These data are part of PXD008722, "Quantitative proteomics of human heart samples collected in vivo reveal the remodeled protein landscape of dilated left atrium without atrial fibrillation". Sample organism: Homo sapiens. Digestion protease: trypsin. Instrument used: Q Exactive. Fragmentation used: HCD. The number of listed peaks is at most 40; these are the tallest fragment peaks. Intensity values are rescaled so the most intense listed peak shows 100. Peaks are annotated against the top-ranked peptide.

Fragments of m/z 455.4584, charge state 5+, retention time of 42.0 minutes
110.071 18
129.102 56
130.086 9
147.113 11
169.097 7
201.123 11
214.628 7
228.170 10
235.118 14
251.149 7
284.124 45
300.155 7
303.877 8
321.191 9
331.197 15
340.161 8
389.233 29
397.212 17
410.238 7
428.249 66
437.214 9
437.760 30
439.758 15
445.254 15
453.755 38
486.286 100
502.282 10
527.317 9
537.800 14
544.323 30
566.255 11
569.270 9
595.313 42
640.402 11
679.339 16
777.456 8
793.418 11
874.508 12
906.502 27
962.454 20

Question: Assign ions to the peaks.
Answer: y1 +K = 147.113 | y3 +PS = 331.197 | y4 +P = 428.249 | y4(2+) = 214.628 | y6 +LV = 640.402 | y7 +H = 777.456 | y7(2+) = 389.233 | y8 +P = 874.508 | y8(2+) = 437.760 | y9(2+) +P = 486.286 | b2 +VK = 228.170 | b5 +LEG = 527.317 | b7 +HE = 793.418 | b7(2+) = 397.212 | b8 +L = 906.502 | b8(2+) = 453.755 | b9(2+) +P = 502.282 | b10(2+) +A = 537.800 | b11(2+) +D = 595.313 | y1-H2O = 129.102 | y1-NH3 = 130.086 | y4-H2O = 410.238 | int PA = 169.097 | int PH = 235.118 | int HL = 251.149 | int PAD = 284.124 | int LEG = 300.155 | int LEGH = 437.214 | int LPPH = 445.254 | int PPHLV = 544.323 | immonium H = 110.071

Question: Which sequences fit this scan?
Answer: VKLEGHELPADLPPHLVPPSK (confidence 0.99)

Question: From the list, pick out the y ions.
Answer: y1, y3, y4, y6, y7, y8 and y9.